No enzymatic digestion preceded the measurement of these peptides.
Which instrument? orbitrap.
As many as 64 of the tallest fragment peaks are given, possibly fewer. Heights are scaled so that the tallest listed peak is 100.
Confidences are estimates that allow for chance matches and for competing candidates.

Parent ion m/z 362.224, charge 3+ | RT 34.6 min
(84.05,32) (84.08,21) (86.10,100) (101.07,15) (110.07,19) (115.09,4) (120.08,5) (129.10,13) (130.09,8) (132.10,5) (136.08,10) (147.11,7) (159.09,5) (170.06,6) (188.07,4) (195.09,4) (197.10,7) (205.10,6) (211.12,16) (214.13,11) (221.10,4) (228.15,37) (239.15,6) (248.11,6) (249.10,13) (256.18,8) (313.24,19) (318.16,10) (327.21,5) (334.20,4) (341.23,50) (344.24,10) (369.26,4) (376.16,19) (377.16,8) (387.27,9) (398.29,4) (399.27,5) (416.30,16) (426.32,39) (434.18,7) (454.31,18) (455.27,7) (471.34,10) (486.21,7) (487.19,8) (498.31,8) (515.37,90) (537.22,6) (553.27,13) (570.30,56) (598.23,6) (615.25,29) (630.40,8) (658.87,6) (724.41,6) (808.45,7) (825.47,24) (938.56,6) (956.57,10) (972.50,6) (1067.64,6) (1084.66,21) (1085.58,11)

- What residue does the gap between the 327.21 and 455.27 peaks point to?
  A gap of 128.06 fits glutamine (Q), residue mass 128.06.

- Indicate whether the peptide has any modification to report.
  Negative.

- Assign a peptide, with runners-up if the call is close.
  GRLQDVRLK
Assignment confidence: very strong, 99%
Also possible: -

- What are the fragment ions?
  147.11 y1
416.30 y3
515.37 y4
630.40 y5
214.13 b2
327.21 b3
455.27 b4
570.30 b5
825.47 b7
938.56 b8
129.10 y1-H2O
130.09 y1-NH3
398.29 y3-H2O
399.27 y3-NH3
197.10 b2-NH3
553.27 b5-NH3
808.45 b7-NH3
1084.66 prec
369.26 internal-VRL
84.05 imm Q-NH3
84.08 imm K-NH3
86.10 imm L/I
101.07 imm Q

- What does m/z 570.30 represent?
  m/z 570.30 is due to b5, that is, the first 5 residues (GRLQD), charge 1+.

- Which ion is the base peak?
  For m/z 86.10, the assignment is imm L/I: the immonium ion of leucine or isoleucine.

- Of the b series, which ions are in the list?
  b2, b3, b4, b5, b7 and b8.